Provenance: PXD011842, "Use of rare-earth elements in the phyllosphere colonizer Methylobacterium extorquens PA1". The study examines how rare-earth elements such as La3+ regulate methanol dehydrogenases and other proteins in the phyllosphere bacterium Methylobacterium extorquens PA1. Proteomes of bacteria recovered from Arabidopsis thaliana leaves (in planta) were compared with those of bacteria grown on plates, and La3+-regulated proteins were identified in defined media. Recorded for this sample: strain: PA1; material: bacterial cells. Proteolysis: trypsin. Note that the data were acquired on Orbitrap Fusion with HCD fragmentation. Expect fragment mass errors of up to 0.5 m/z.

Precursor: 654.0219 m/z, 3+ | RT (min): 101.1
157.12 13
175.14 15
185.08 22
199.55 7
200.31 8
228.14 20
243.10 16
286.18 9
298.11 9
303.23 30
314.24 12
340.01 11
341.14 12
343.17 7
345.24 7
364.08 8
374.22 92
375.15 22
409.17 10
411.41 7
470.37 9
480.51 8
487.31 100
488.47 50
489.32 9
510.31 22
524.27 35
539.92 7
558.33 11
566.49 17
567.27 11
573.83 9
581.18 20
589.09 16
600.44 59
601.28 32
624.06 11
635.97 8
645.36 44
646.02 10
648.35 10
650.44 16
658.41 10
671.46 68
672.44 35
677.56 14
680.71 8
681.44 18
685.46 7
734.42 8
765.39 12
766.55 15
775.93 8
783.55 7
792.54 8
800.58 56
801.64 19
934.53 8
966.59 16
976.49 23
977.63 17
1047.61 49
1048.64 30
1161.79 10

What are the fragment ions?
157.12,a2 or y1-H2O
175.14,y1
185.08,b2
286.18,a3 or y2-NH3
303.23,y2
314.24,b3
374.22,y3
375.15,y3 isotope
411.41,b4
487.31,y4
524.27,b10++
581.18,b11++
600.44,y5
645.36,b12++
648.35,parent-H2O+++
671.46,y6
672.44,y6 isotope
766.55,y14-H2O++
783.55,y7-NH3
800.58,y7
801.64,y7 isotope
966.59,y9-H2O
976.49,b9
977.63,b9 isotope
1047.61,b10
1048.64,b10 isotope

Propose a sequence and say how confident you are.
LAEPHEIADALEALLAQR, 0.99

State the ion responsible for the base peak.
Peak at m/z 487.31, assigned y4: the last 4 residues (LAQR), charge 1+.